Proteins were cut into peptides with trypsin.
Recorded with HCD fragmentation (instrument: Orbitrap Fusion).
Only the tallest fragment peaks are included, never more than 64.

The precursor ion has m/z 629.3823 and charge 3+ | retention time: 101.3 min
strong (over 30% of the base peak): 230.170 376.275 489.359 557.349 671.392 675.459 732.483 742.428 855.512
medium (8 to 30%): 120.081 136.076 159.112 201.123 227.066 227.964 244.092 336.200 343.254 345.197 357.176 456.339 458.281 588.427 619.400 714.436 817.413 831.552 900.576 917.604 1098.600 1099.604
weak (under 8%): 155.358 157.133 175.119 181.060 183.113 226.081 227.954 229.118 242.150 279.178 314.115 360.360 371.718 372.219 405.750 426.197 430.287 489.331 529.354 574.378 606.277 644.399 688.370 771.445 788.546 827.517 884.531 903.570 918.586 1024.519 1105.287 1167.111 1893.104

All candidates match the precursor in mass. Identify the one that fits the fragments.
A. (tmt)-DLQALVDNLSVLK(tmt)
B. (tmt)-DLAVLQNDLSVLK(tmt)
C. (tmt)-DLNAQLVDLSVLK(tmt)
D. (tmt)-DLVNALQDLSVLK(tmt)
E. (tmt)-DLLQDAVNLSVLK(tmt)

D fits best. A count of matched b and y ions gives 8 for A, 9 for B, 9 for C, 13 for D and 8 for E.

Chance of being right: 0.99
Peak assignments: 183.113 = internal LS-H2O | 201.123 = internal LS | 229.118 = internal DL | 230.170 = whole tag | 242.150 = internal LQ | 244.092 = internal QD | 345.197 = b1 | 357.176 = internal LQD | 376.275 = y1 | 430.287 = a2 | 458.281 = b2 | 489.359 = y2 | 529.354 = a3 | 557.349 = b3 | 588.427 = y3 | 671.392 = b4 | 675.459 = y4 | 714.436 = a5 | 742.428 = b5 | 788.546 = y5 | 827.517 = a6 | 855.512 = b6 | 903.570 = y6 | 1098.600 = b8 | 1099.604 = b8 isotope